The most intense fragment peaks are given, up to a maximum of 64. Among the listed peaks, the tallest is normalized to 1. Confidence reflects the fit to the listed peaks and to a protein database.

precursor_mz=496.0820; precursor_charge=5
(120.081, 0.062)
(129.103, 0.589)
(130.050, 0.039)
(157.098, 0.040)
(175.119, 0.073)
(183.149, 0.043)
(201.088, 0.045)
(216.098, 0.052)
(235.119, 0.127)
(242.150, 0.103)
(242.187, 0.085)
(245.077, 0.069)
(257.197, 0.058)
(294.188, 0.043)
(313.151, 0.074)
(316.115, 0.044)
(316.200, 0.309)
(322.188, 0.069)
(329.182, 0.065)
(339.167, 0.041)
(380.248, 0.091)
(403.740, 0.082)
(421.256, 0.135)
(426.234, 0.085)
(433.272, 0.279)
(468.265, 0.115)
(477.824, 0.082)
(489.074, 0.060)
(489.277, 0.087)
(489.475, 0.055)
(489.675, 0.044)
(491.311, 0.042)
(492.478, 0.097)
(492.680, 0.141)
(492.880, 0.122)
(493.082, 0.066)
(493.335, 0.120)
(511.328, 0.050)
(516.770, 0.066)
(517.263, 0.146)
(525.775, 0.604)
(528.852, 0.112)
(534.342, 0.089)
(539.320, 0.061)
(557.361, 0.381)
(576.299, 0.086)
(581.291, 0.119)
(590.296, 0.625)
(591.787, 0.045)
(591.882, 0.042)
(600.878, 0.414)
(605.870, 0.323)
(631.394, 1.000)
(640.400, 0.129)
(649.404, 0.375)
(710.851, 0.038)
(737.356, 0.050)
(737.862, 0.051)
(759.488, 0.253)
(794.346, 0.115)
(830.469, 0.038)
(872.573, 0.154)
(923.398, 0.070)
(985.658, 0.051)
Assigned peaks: 175.119 is y1; 322.188 is y2; 421.256 is y3; 534.342 is y4; 631.394 is y5; 316.200 is y5^2; 759.488 is y6; 380.248 is y6^2; 872.573 is y7; 985.658 is y8; 493.335 is y8^2; 528.852 is y9^2; 557.361 is y10^2; 600.878 is y11^2; 649.404 is y12^2; 433.272 is y12^3; 257.197 is b2; 129.103 is b2^2; 491.311 is b4; 403.740 is b7^2; 468.265 is b8^2; 525.775 is b9^2; 590.296 is b10^2; 710.851 is b13^2; 640.400 is y12-18^2; 294.188 is b5-17^2; 516.770 is b9-18^2; 517.263 is b9-17^2; 581.291 is b10-18^2; 737.356 is b14-18^2; 492.478 is parent-18^5; 492.680 is parent-17^5; 201.088 is int. AE; 216.098 is int. SGA; 235.119 is int. PH; 242.150 is int. GAL; 242.187 is int. LK; 245.077 is int. ED; 313.151 is int. PSGA; 316.115 is int. AED; 329.182 is int. SGAL; 426.234 is int. PSGAL; 539.320 is int. PSGALL; 120.081 is immonium F; 492.880 is parent-17^5 isotope; 493.082 is parent-17^5 2nd isotope; 737.862 is b14-18^2 isotope
Leading candidate: KKPHLMAEDEPSGALLKPLVFR, probability 0.99
Organism: Homo sapiens

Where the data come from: Sampled organism(s): Homo sapiens. enzyme=trypsin. Fragment ions were generated by HCD.